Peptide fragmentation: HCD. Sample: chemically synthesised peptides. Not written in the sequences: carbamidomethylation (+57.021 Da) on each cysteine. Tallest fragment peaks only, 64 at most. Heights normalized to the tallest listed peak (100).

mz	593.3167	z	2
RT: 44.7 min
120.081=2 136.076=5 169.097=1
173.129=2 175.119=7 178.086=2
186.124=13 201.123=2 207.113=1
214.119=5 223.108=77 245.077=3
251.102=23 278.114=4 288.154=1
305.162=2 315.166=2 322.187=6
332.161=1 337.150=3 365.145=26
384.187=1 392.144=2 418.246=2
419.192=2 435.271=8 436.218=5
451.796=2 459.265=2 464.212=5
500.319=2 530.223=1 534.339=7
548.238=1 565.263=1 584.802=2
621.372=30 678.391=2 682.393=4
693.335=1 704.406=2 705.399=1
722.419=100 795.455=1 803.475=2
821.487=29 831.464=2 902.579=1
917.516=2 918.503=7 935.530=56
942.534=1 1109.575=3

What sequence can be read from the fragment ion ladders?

The precursor ion at m/z 593.3167 carries charge 2+, so its neutral mass is 1184.619 Da.

y ladder as read from the C-terminus, with water plus a proton (19.018) as the base:
y1 175.119: +156.101 = R
y2 322.187: +147.068 = F
y3 435.271: +113.084 = L/I
y4 534.339: +99.068 = V
y5 621.372: +87.033 = S
y6 722.419: +101.047 = T
y7 821.487: +99.068 = V
y8 935.530: +114.043 = N
Last y -> MH+ (whole peptide): 250.10 = a gap that could be S + Y

b series, read from the N-terminus, starting from a proton (1.007):
b2 251.102: +250.095 = a gap that could be S + Y
b3 365.145: +114.043 = N
b4 464.212: +99.067 = V
b5 565.263: +101.051 = T

These singly charged ions give only part of the sequence: [250.095 Da]NVTSVLFR. Each L may be isoleucine.

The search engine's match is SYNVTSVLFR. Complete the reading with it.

- SY: calculated 250.095, observed 250.095
Total: 1184.619 Da calculated, 1184.619 Da from the precursor.

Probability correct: 0.99
Marked peaks: immonium F 120.081; immonium Y 136.076; int VT-CO 173.129; y1 175.119; int NV-CO 186.124; int VT 201.123; int NV 214.119; a2 223.108; b2 251.102; int YN 278.114; int VTS 288.154; y2-NH3 305.162; int NVT 315.166; y2 322.187; a3 337.150; b3 365.145; y3-NH3 418.246; y3 435.271; a4 436.218; y8-H2O²⁺ 459.265; b4 464.212; y4 534.339; b5-NH3 548.238; b5 565.263; precursor-NH3²⁺ 584.802; y5 621.372; y6-H2O 704.406; y6-NH3 705.399; y6 722.419; y7-H2O 803.475; y7 821.487; y8-H2O 917.516; y8-NH3 918.503; y8 935.530